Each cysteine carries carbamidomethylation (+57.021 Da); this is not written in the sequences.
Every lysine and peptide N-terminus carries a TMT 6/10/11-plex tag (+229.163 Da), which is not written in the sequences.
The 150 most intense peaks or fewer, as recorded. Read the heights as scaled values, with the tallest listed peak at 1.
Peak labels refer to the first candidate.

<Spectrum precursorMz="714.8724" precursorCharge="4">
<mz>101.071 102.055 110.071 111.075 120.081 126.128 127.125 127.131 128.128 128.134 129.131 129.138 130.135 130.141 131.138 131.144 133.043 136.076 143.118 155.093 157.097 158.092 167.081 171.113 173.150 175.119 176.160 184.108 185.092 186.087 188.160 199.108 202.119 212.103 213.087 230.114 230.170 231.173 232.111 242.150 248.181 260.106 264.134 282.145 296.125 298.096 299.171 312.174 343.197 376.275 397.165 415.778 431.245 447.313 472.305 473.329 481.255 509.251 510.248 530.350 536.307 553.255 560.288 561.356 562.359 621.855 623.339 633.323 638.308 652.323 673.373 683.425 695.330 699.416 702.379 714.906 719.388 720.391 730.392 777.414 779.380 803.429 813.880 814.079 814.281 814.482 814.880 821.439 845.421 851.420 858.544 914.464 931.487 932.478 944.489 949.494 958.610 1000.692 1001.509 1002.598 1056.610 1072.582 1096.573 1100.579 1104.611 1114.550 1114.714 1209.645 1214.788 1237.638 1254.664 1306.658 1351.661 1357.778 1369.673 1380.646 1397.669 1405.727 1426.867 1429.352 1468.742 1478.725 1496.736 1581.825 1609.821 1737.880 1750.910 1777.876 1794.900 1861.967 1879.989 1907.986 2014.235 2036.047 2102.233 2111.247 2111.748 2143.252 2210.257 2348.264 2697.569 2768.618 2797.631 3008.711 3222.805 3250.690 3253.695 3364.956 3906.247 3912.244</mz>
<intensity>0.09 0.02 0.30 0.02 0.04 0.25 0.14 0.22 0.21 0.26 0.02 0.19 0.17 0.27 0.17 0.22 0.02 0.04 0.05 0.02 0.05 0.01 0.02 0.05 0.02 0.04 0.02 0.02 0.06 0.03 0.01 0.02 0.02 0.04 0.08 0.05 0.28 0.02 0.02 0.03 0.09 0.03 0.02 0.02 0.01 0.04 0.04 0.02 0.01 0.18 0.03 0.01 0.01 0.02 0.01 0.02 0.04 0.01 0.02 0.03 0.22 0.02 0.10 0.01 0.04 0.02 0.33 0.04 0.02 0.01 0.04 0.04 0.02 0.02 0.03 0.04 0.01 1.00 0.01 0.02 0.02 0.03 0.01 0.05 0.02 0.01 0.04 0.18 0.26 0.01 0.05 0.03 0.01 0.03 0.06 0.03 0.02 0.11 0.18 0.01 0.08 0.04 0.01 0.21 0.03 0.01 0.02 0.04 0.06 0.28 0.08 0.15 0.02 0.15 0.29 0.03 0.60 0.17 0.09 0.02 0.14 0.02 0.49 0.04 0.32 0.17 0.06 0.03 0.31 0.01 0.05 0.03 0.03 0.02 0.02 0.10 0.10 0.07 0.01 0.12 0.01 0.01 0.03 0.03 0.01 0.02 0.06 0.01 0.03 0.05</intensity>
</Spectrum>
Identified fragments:
- 376.28: y1 +K
- 536.31: y2 +C
- 623.34: y3 +S
- 312.17: y3^2
- 720.39: y4 +P
- 821.44: y5 +T
- 949.49: y6 +Q
- 431.25: b2 +SN
- 560.29: b3 +E
- 673.37: b4 +L
- 730.39: b5 +G
- 845.42: b6 +D
- 944.49: b7 +V
- 1001.51: b8 +G
- 1100.58: b9 +V
- 1237.64: b10 +H
- 1397.67: b11 +C
- 1496.74: b12 +V
- 1609.82: b13 +L
- 1737.88: b14 +Q
- 1794.90: b15 +G
- 1907.99: b16 +L
- 2036.05: b17 +Q
- 702.38: y4-H2O
- 803.43: y5-H2O
- 931.49: y6-H2O
- 932.48: y6-NH3
- 1380.65: b11-NH3
- 1478.73: b12-H2O
- 1777.88: b15-NH3
- 1072.58: a9
- 1209.65: a10
- 1369.67: a11
- 1468.74: a12
- 1581.83: a13
- 1879.99: a16
- 143.12: int. LG-CO
- 157.10: int. VG
- 158.09: int. QG-CO
- 167.08: int. PS-H2O
- 171.11: int. LG
- 185.09: int. PS
- 186.09: int. QG
- 199.11: int. TP
- 202.12: int. QT-CO
- 212.10: int. QT-H2O
- 230.11: int. QT
- 232.11: int. CV-CO
- 242.15: int. LQ
- 260.11: int. CV
- 298.10: int. HC
- 299.17: int. LQG
- 343.20: int. LQT
- 397.17: int. VHC
- 510.25: int. HCVL
- 101.07: immonium Q
- 102.06: immonium E
- 110.07: immonium H
- 133.04: immonium C(cam)
- 230.17: tag ion
- 126.13: reporter ion
- 127.13: reporter ion
- 127.13: reporter ion
- 128.13: reporter ion
- 128.13: reporter ion
- 129.13: reporter ion
- 129.14: reporter ion
- 130.14: reporter ion
- 130.14: reporter ion
- 131.14: reporter ion
- 131.14: reporter ion
- 111.08: immonium H+i
- 231.17: tag ion+i
Candidate sequences:
1. SNELGDVGVHCVLQGLQTPSCK: 0.99
Formula: C115[13C]8H204N32[15N]2O39S2 | Theoretical neutral mass: 2855.4675 Da | Explained intensity: 76% | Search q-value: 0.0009

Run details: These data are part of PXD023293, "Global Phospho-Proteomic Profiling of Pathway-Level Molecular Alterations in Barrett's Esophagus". Source organism: Homo sapiens. Experimental condition: material: esophageal biopsy; multiplexed: Barrett's esophagus, paired adjacent normal and non-Barrett's control biopsies. Digested with trypsin. Run on Q Exactive HF-X. Multiply charged fragments may be listed at their singly charged m/z, since the data were charge-deconvoluted.